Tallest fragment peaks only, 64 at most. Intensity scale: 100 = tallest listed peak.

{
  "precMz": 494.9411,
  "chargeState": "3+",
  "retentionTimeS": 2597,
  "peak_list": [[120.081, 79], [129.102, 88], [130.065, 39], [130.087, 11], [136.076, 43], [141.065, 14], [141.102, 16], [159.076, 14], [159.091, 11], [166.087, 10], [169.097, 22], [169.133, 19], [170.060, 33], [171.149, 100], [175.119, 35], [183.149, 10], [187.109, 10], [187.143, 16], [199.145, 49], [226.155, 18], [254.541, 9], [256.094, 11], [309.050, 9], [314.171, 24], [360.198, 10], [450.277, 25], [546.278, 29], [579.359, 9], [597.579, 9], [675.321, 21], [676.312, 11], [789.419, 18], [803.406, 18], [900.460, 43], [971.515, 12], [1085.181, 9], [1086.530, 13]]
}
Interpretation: VVVVDAPKEWQGR (0.99)
Molecular formula: C67H107N19O19
Monoisotopic mass: 1481.7991 Da
Precursor error: +1.6 ppm
Matched intensity: 40%
Measured neutral mass: 1481.801 Da
Stretches of unproven order: Q11-G12
Fragment ions: imm. W = 159.091 | a2 = 171.149 | y1 = 175.119 | b2 = 199.145 | internal VVD = 314.171 | y3 = 360.198 | y4 = 546.278 | y5 = 675.321 | y6 = 803.406 | y7 = 900.460 | y8 = 971.515 | y9 = 1086.530

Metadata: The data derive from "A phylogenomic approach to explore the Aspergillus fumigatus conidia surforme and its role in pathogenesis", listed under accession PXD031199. Sample details: material: conidial surface peptides (trypsin shaving); medium: potato dextrose agar. Digest: trypsin. Note that the instrument was Q Exactive HF.